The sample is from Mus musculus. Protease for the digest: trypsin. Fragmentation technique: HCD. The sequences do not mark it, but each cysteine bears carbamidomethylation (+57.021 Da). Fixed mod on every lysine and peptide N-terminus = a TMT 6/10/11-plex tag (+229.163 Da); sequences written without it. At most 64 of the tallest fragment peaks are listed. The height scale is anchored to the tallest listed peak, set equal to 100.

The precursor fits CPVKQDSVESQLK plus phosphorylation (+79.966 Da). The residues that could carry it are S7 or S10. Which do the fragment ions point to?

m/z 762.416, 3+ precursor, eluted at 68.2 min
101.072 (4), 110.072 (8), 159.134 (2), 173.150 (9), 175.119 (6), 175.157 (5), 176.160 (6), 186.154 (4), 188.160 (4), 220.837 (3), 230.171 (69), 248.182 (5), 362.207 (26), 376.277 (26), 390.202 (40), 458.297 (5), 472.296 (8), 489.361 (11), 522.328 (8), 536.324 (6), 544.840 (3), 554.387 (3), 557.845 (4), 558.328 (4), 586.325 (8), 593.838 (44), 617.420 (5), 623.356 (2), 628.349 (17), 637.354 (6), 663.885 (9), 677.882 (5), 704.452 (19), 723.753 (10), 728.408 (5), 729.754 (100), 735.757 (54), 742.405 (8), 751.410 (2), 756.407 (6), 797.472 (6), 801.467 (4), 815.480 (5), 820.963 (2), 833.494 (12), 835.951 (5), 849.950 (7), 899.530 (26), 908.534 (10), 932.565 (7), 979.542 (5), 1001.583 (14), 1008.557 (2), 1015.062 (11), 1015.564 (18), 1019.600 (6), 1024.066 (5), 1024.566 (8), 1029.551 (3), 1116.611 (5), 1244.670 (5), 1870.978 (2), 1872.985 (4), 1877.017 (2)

The modification is on S7: CPVKQDS[Phospho]VESQLK. Ion(s) y4 at 704.452, y5 at 833.494 and y6 at 932.565: match for S7, no match for S10.

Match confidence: very strong
Fragment matches:
101.072,imm(Q)
230.171,tag ion
362.207,a1
376.277,y1
390.202,b1
472.296,b4²⁺
489.361,y2
536.324,b5²⁺
554.387,internal PVK
558.328,a3
586.325,b3
593.838,b6²⁺
617.420,y3
628.349,b7-H3PO4²⁺
677.882,b8-H3PO4²⁺
704.452,y4
729.754,parent-H3PO4³⁺
742.405,b9-H3PO4²⁺
756.407,parent-H2O³⁺
797.472,internal PVKQD
801.467,y10-H3PO4²⁺
815.480,y5-H2O
833.494,y5
849.950,b11-H3PO4²⁺
899.530,y12-H3PO4²⁺
932.565,y6
1001.583,y7-H3PO4
1116.611,y8-H3PO4
1244.670,y9-H3PO4